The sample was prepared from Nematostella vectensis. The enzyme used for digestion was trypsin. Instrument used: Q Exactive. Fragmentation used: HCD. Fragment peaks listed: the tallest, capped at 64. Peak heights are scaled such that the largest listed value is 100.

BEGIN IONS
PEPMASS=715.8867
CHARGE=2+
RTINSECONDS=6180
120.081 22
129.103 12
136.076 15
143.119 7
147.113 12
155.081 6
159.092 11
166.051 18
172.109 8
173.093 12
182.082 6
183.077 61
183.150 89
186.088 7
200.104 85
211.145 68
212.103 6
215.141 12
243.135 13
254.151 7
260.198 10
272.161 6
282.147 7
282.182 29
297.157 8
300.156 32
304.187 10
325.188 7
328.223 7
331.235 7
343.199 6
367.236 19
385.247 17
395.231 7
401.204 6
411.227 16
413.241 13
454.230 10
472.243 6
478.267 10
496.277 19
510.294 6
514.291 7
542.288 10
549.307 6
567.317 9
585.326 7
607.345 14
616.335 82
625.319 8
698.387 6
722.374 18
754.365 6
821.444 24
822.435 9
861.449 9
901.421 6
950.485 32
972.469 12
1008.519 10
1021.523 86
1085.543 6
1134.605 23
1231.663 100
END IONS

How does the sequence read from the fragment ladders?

Charge 2+ and m/z 715.8867 put the neutral mass of the precursor at 1429.759 Da.

Beginning at water plus a proton (19.018), read the y ions from the C-terminus:
y1 147.113: +128.095 = K
y2 260.198: +113.085 = L/I
y3 331.235: +71.037 = A
y5 607.345: +276.110 = perhaps E + F (order unknown)
y6 722.374: +115.029 = D
y7 821.444: +99.070 = V
y8 950.485: +129.041 = E
y9 1021.523: +71.038 = A
y10 1134.605: +113.082 = L/I
y11 1231.663: +97.058 = P
What is left from the last y ion to MH+: 199.10 = perhaps A + Q (order unknown)

The b ladder begins at 1.007 (a proton) and is read from the N-terminus:
b2 200.104: +199.097 = perhaps A + Q (order unknown)
b3 297.157: +97.053 = P

From these steps alone: [199.097 Da]PLAEVD[276.110 Da]ALK. Each L may be isoleucine.

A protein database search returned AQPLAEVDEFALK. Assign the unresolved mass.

- AQ: calculated 199.096, observed 199.097
- EF: calculated 276.111, observed 276.110
Its calculated mass is 1429.745 Da, and the precursor gives 1429.759.

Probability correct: 99%
Matched peaks: F immonium (120.081) | y_1-H2O (129.103) | y_1 (147.113) | a_2 (172.109) | b_2-NH3 (183.077) | PL-CO internal (183.150) | b_2 (200.104) | PL internal (211.145) | y_2 (260.198) | AEV-H2O internal (282.147) | PLA internal (282.182) | b_3 (297.157) | AEV internal (300.156) | y_3 (331.235) | y_7++ (411.227) | LAEV internal (413.241) | PLAEV internal (510.294) | y_5 (607.345) | y_11++ (616.335) | PLAEVD internal (625.319) | y_6 (722.374) | y_7 (821.444) | y_8 (950.485) | y_9 (1021.523) | y_10 (1134.605) | y_11 (1231.663)